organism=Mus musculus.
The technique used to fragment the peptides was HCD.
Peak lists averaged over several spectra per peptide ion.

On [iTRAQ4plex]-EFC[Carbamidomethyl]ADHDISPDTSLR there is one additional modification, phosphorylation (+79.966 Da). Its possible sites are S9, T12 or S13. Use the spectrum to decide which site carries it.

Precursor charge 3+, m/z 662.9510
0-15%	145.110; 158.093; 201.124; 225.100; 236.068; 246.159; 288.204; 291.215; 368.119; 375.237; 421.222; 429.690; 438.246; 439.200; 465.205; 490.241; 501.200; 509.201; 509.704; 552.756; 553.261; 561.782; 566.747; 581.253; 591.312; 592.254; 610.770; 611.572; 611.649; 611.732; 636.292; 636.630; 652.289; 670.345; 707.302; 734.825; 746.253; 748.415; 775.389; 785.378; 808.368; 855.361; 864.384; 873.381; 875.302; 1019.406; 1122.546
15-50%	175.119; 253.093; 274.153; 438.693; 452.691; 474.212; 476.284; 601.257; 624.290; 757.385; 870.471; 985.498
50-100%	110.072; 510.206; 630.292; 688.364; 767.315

The observation of y4 at 476.284, y5 at 591.312 and y6 at 688.364 is consistent with S9 and inconsistent with T12. The fragment evidence, y4 at 476.284, y5 at 591.312 and y6 at 688.364, agrees with S9 but not with S13. The site of modification is S9; the peptide is [iTRAQ4plex]-EFC[Carbamidomethyl]ADHDIS[Phospho]PDTSLR.

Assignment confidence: 0.99
Fragment annotation:
immonium H 110.072
whole tag 145.110
y1-NH3 158.093
y1 175.119
internal SL 201.124
internal DH-CO 225.100
a1 246.159
internal DH 253.093
b1 274.153
y2 288.204
internal DHD 368.119
y3 375.237
b2 421.222
b6++ 452.691
y4 476.284
b7-H2O++ 501.200
b7++ 510.206
a3 553.261
y10-H3PO4++ 561.782
b8++ 566.747
b3 581.253
y5 591.312
b9-H3PO4++ 601.257
y10++ 610.770
a4 624.290
prec-H3PO4+++ 630.292
b4 652.289
y6 688.364
b11-H3PO4++ 707.302
y13-H3PO4++ 734.825
y7-H3PO4 757.385
b5 767.315
y14-H3PO4++ 808.368
y7 855.361
y8-H3PO4 870.471
y9-H3PO4 985.498
b7 1019.406